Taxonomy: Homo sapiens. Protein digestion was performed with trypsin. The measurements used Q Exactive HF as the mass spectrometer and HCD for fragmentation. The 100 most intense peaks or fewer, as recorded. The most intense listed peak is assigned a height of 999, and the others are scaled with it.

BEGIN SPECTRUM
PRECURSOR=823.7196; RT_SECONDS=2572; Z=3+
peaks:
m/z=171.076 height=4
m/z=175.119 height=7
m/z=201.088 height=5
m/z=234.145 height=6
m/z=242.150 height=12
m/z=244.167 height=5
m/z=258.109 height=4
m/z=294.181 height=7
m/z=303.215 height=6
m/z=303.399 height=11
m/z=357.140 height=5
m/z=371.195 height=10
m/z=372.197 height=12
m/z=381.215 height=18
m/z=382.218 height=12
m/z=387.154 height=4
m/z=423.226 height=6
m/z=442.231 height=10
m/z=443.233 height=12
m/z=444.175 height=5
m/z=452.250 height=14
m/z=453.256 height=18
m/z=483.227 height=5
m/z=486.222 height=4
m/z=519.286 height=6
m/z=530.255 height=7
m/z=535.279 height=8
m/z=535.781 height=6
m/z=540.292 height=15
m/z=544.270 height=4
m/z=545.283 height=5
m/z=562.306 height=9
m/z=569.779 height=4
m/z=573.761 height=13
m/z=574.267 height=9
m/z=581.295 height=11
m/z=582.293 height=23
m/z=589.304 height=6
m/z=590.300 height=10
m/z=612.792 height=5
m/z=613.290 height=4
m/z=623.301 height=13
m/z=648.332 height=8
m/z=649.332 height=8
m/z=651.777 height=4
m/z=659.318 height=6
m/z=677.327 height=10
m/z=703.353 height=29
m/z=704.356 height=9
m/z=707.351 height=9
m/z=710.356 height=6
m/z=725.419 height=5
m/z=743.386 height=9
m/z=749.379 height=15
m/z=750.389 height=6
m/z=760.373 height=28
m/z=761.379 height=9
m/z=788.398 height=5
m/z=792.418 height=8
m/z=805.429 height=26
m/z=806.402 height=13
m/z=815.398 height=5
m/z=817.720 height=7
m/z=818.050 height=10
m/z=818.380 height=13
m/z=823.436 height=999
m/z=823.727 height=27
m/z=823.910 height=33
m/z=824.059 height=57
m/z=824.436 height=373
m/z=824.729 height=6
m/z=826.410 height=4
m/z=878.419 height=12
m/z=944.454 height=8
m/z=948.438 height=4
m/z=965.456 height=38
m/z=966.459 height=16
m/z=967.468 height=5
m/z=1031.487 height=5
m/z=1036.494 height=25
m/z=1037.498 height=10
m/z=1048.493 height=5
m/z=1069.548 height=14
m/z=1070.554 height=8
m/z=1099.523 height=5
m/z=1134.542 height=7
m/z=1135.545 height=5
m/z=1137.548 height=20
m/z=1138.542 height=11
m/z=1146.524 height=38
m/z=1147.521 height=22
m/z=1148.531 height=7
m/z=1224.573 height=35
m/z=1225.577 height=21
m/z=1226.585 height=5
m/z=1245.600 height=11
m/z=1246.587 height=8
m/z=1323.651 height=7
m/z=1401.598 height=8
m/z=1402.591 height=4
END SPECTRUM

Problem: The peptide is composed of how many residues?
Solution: Residues: 24.

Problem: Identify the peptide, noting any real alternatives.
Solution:
- RTGGPAYGPSSDVSTASETESEKR	confident

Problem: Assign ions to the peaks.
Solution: parent 3+ 13C = 824.059 | b12 = 1146.524 | y8 = 965.456 | y11 = 1224.573 | b7 = 703.353 | b8 = 760.373 | parent 3+ = 823.727 | y9 = 1036.494 | b12 13C = 1147.521 | y11 13C = 1225.577 | y10 = 1137.548 | y8 13C = 966.459 | y6 = 749.379 | b6 = 540.292 | parent-H2O 3+ 13C2 = 818.380 | b12 2+ = 573.761 | b13 2+ = 623.301 | y7 = 878.419 | b4 = 372.197 | y10 13C = 1138.542 | b13 = 1245.600 | parent-H2O 3+ 13C = 818.050 | y9 13C = 1037.498 | b12 2+ 13C = 574.267 | b8 13C = 761.379 | b7 13C = 704.356 | y5 = 648.332 | b10 = 944.454 | parent-H2O 3+ = 817.720 | y12 = 1323.651 | y1 = 175.119 | b12 13C2 = 1148.531 | y4 = 519.286 | y2 = 303.215 | y6 13C = 750.389 | b11 = 1031.487 | y11 2+ = 612.792 | y8 13C2 = 967.468 | y8 2+ = 483.227 | y11 13C2 = 1226.585 | y11 2+ 13C = 613.290 | int PSSD = 387.154 | y8-NH3 = 948.438 | int PSSDV = 486.222

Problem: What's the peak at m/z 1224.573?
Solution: m/z 1224.573 is assigned as y11, that is, the last 11 residues (STASETESEKR), charge 1+.

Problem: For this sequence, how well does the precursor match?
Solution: From the calculated m/z, 823.7211, an error of -1.8 ppm follows.